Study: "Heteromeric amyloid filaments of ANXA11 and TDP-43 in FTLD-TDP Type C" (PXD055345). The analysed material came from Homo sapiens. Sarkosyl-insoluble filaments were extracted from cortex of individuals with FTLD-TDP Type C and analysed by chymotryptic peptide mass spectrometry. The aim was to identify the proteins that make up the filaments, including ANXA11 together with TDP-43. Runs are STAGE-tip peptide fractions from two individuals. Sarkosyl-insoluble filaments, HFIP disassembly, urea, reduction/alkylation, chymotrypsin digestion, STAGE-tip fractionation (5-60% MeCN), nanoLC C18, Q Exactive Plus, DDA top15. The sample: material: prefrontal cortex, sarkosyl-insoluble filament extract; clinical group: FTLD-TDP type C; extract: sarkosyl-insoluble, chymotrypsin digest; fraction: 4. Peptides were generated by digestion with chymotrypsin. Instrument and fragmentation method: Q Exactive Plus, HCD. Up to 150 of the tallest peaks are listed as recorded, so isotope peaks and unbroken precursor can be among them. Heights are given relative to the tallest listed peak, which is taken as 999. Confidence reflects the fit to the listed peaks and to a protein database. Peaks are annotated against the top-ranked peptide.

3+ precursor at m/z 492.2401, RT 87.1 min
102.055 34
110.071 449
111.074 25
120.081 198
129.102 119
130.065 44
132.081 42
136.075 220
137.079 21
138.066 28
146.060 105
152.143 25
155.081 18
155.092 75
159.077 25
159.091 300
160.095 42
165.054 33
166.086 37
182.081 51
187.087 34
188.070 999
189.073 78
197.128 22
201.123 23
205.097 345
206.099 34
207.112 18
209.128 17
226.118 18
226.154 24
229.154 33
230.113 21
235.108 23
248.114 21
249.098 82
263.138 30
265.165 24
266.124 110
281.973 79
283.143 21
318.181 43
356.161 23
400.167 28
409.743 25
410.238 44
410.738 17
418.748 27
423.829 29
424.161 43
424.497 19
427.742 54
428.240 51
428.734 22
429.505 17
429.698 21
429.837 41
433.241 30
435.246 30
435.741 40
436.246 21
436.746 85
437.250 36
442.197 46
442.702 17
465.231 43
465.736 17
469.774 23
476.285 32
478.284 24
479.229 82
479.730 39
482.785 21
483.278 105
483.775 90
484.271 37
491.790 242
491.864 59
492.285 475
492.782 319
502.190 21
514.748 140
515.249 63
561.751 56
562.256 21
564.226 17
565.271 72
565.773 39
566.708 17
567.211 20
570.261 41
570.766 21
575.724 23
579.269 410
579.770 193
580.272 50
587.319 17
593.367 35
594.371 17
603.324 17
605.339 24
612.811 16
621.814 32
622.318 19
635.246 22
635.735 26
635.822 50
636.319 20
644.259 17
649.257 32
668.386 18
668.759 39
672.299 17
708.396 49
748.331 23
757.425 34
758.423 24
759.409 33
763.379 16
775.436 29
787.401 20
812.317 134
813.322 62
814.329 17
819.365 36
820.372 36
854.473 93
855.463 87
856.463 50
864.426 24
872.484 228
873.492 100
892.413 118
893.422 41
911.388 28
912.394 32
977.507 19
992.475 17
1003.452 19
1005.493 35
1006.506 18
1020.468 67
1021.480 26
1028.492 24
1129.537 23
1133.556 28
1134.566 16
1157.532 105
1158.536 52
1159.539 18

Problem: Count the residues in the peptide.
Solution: A total of 12 residues.

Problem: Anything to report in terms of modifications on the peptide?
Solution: The answer is no.

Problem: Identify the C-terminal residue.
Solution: W (tryptophan).

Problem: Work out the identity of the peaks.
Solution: 102.055: immonium E; 110.071: immonium H; 111.074: immonium H 13C; 120.081: immonium F; 159.091: immonium W; 160.095: immonium W 13C; 187.087: y1-H2O; 205.097: y1; 206.099: y1 13C; 248.114: b2-H2O; 249.098: b2-NH3; 266.124: b2; 318.181: y2; 356.161: b6^2; 429.698: b7^2; 479.229: b8^2; 479.730: b8^2 13C; 514.748: b9^2; 515.249: b9^2 13C; 570.261: b10-H2O^2; 570.766: b10-H2O^2 13C; 579.269: b10^2; 579.770: b10^2 13C; 580.272: b10^2 13C2; 1028.492: b9; 1129.537: a10; 1157.532: b10; 1158.536: b10 13C; 1159.539: b10 13C2

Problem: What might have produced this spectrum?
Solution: HQSSDRFVAELW (99%)

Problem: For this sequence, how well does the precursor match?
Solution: Taking 492.2406 as the calculated m/z, the error equals -1.1 ppm.

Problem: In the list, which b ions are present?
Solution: b2, b6, b7, b8, b9 and b10.